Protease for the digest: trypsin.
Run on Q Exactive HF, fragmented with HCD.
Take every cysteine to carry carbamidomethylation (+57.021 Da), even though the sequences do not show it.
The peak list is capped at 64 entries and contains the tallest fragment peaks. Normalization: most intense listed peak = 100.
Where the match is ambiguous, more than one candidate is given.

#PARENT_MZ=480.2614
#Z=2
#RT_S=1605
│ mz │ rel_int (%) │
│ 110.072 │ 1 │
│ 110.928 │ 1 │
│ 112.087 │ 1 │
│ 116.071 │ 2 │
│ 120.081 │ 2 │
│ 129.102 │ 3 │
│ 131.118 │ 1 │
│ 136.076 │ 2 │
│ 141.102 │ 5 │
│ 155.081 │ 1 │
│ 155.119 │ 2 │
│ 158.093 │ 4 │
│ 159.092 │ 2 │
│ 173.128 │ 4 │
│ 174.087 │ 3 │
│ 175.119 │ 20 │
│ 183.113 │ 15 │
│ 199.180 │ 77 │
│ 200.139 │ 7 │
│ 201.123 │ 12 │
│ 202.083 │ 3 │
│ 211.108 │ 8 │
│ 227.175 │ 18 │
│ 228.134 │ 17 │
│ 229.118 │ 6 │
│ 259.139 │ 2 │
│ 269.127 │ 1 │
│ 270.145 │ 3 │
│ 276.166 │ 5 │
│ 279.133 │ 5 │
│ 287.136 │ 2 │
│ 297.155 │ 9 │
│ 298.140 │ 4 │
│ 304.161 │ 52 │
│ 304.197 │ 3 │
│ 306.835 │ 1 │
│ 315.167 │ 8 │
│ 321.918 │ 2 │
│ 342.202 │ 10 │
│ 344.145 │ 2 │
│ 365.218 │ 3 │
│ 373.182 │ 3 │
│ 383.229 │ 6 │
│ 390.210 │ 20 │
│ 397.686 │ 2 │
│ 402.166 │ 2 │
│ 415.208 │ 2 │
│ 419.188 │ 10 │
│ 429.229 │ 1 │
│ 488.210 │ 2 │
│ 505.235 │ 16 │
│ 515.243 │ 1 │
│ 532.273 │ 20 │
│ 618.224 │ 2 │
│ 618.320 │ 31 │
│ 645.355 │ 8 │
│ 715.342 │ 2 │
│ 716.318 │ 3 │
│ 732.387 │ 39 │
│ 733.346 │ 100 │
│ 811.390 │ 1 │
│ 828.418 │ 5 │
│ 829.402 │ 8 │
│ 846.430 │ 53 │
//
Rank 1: INSLLDER (99%)
Modifications: none
Monoisotopic mass: 958.5084 Da
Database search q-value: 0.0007
Stretches of unproven order: none
What each peak is:
- y1 +R, 175.119
- y2 +E, 304.161
- y3 +D, 419.188
- y4 +L, 532.273
- y5 +L, 645.355
- y6 +S, 732.387
- y7 +N, 846.430
- b2 +IN, 228.134
- b3 +S, 315.167
- y1-NH3, 158.093
- y2-NH3, 287.136
- y3-NH3, 402.166
- y4-NH3, 515.243
- y7-H2O, 828.418
- y7-NH3, 829.402
- y7-NH3^2+, 415.208
- b2-NH3, 211.108
- b3-H2O, 297.155
- b3-NH3, 298.140
- a2, 200.139
- SL-CO internal, 173.128
- NS-CO internal, 174.087
- SL-H2O internal, 183.113
- LL-CO internal, 199.180
- SL internal, 201.123
- NS internal, 202.083
- LL internal, 227.175
- LD internal, 229.118
- LLD internal, 342.202
- R-NH3 immonium, 112.087